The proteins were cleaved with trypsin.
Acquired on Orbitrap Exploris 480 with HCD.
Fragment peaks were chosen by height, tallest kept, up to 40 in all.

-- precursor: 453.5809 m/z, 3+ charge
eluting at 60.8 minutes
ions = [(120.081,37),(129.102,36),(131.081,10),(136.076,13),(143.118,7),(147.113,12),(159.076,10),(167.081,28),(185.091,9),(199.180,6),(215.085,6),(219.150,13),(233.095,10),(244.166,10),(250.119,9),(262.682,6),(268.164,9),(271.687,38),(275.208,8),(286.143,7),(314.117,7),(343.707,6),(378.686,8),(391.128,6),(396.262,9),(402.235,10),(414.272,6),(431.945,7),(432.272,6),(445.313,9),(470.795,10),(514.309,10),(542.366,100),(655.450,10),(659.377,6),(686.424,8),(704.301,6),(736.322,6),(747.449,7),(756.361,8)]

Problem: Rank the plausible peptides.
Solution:
1. EMASN[+0.9840]GLIPGIKK - 0.95

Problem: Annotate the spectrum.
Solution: 129.102 = y1-H2O, 131.081 = int(AS-CO), 147.113 = y1, 159.076 = int(AS), 233.095 = a2, 268.164 = int(IPG), 271.687 = y5^2, 275.208 = y2, 314.117 = b3-H2O, 396.262 = int(PGIK), 445.313 = y4, 470.795 = y9^2, 514.309 = y10^2, 542.366 = y5, 655.450 = y6

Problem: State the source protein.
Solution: Small ribosomal subunit protein uS14 (rpsN, A0A6N2REK5, Bacteroides intestinalis), residues 84 to 96.

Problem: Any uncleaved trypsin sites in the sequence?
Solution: 1, C-terminal to K12.

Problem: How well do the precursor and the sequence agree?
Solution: The deviation from the calculated m/z of 453.5831 is -4.9 ppm.